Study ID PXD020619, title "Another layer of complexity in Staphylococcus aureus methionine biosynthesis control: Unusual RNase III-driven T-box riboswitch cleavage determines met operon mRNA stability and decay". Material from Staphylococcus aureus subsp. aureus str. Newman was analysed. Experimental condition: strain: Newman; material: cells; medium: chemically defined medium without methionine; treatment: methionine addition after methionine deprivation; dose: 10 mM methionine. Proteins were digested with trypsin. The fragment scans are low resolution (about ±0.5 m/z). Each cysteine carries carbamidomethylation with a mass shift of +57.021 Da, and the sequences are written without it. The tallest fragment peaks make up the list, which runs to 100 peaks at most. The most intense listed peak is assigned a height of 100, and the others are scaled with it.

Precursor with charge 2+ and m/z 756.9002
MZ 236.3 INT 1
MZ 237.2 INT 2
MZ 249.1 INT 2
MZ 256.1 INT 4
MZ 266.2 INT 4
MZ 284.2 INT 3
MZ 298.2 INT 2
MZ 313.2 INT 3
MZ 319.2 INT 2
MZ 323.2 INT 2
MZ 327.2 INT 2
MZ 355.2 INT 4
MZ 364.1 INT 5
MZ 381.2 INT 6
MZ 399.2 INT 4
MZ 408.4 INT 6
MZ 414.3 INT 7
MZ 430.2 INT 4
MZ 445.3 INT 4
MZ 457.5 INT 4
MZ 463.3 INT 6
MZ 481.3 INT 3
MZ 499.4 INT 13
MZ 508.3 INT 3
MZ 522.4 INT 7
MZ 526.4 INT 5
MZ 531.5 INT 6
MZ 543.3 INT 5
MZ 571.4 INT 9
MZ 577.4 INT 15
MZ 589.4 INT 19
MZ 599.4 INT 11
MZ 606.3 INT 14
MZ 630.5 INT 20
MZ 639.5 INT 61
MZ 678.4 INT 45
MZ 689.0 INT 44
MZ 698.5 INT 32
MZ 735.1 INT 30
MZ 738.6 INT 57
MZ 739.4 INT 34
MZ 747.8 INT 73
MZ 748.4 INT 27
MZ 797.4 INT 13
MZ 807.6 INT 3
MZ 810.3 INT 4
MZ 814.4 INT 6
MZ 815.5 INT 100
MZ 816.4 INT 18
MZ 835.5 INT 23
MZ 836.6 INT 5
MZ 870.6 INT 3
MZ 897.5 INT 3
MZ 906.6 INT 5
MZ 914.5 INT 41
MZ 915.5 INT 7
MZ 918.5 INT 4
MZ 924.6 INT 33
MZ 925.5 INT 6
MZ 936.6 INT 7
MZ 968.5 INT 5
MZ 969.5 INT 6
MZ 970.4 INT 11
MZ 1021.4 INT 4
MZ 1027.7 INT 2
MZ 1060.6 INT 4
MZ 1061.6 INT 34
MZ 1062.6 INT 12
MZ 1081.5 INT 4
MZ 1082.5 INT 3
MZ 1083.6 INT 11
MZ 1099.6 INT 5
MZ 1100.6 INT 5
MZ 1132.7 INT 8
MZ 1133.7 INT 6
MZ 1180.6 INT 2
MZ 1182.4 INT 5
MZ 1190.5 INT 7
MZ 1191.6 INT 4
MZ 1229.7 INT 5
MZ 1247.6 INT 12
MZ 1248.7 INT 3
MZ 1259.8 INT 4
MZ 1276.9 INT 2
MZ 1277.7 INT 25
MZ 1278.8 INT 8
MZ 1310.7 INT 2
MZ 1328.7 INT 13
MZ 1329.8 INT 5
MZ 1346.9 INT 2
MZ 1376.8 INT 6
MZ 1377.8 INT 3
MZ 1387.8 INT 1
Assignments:
- y2, 313.2
- y3, 414.3
- y4, 577.4
- y5, 678.4
- y6, 815.5
- y6(2+), 408.4
- y7, 914.5
- y8, 1061.6
- y10, 1277.7
- y10(2+), 639.5
- y11, 1376.8
- y11(2+), 689.0
- b2, 236.3
- b3, 323.2
- b5, 599.4
- b6, 698.5
- b7, 835.5
- b8, 936.6
- b9, 1099.6
- b11, 1328.7
- y6-H2O, 797.4
- y7-NH3, 897.5
- y10-H2O(2+), 630.5
- b8-H2O, 918.5
- b11-H2O, 1310.7
- a5, 571.4
- p-H2O(2+), 747.8
- y6 iso1, 816.4
- b7 iso1, 836.6
- y7 iso1, 915.5
- y8 iso1, 1062.6
- y10 iso1, 1278.8
- b11 iso1, 1329.8
- y11 iso1, 1377.8
Putative peptide: K[Label:13C(6)15N(2)]VSEFVHTYTQR[Label:13C(6)15N(4)]
Reliability: 0.99
Precursor mass error: +0.5 ppm
Intensity explained: 59%
Bonds covered: 11 of 11
Organism: Staphylococcus aureus
Residues the ladder does not order: none